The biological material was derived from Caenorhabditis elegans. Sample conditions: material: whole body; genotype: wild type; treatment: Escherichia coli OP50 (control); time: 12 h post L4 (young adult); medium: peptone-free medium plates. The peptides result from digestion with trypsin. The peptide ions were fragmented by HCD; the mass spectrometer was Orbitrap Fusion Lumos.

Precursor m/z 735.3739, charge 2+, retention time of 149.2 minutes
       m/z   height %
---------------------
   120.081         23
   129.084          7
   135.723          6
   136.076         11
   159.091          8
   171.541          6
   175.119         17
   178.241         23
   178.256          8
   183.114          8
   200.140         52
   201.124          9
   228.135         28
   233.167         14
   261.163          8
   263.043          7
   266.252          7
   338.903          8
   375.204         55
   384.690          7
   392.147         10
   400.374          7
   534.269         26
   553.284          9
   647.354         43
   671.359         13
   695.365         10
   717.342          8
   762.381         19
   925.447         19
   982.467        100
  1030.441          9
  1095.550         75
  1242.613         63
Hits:
  NLFLGYDLPFDR - confident
Elemental formula: C70H100N16O19
Calculated mass: 1468.7351 Da
Precursor mass error: -1.2 ppm
Matched intensity: 77%
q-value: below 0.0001
From protein: Probable holocytochrome-c-type synthase (cchl-1, P53703)
Neutral mass: 1468.733 Da
Order not fixed by the main ion series: N1-L2, P9-D11
Fragment annotation: 120.081 Imm-F, 136.076 Imm-Y, 175.119 y_1, 200.140 a_2, 228.135 b_2, 233.167 int LF-CO, 261.163 int LF, 375.204 b_3, 534.269 y_4, 647.354 y_5, 762.381 y_6, 925.447 y_7, 982.467 y_8, 1095.550 y_9, 1242.613 y_10